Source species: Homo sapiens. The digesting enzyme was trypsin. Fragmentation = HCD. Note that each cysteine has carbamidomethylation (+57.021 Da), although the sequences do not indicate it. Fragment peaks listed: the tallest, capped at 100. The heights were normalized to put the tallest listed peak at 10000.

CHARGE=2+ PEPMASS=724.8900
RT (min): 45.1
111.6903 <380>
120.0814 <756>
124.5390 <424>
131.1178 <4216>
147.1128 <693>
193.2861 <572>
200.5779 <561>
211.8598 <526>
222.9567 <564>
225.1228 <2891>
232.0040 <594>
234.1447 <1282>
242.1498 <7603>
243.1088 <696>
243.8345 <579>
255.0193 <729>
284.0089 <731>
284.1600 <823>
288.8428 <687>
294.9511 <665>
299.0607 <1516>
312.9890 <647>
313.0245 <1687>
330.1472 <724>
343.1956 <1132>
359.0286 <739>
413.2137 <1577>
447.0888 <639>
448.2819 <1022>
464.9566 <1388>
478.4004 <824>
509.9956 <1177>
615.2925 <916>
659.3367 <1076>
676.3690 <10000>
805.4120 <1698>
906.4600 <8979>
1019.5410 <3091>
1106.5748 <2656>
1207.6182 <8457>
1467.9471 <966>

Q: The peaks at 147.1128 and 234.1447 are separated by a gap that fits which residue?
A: Gap of 87.0319 observed, consistent with residue mass 87.0320 for serine (S).

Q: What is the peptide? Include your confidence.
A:
- LQTSLTEPMTLSK	near certain

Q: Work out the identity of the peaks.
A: [(147.1128, "y1"), (225.1228, "b2-NH3"), (234.1447, "y2"), (242.1498, "b2"), (330.1472, "internal PMT"), (343.1956, "b3"), (659.3367, "y6-NH3"), (676.3690, "y6"), (805.4120, "y7"), (906.4600, "y8"), (1019.5410, "y9"), (1106.5748, "y10"), (1207.6182, "y11")]

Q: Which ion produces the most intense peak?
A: Peak at m/z 676.3690, assigned y6: the last 6 residues (PMTLSK), charge 1+.

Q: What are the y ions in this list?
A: y1, y2, y6, y7, y8, y9, y10 and y11.